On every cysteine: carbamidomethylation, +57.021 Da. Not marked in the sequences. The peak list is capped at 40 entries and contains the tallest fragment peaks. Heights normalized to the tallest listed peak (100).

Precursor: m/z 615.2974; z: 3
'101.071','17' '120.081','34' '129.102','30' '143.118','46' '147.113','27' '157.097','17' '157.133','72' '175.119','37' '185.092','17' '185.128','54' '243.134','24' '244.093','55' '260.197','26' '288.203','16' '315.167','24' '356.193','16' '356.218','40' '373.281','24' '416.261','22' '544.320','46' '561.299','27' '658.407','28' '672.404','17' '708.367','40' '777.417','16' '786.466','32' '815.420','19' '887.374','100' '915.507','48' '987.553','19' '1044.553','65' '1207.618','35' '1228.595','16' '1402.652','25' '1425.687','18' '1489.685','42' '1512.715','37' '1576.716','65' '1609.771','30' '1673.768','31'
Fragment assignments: 175.119 (y(1) +R); 815.420 (y(6)); 1402.652 (y(11)); 1489.685 (y(12) +S); 1576.716 (y(13) +S); 1673.768 (y(14) +P); 1425.687 (y(12)-64); 1512.715 (y(13)-64); 1609.771 (y(14)-64); 143.118 (a(2)); 101.071 (imm(Q))
Call: GLPSSASWQDLKDHM[Oxidation]R
Estimated confidence: 0.90
Modified residues: oxidation on M15; Molecular formula: C78H122N24O26S; Cleavages seen: 6 of 15; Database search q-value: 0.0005; Neutral mass: 1842.870 Da; Order not shown by the fragments: G1-L2, A6-D10, L11-M15

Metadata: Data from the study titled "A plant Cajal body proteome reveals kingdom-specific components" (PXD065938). This sample is of Nicotiana benthamiana origin. The sample: material: leaf nuclear fractions and isolated Cajal bodies; extract: fluorescence-activated sorted nuclei and particles, crosslink reversed; method: label-free, Orbitrap Exploris 480, top20 HCD; pooled peak list. Protease: trypsin. Fragment m/z values are singly charged equivalents where a charge could be assigned, and as recorded otherwise.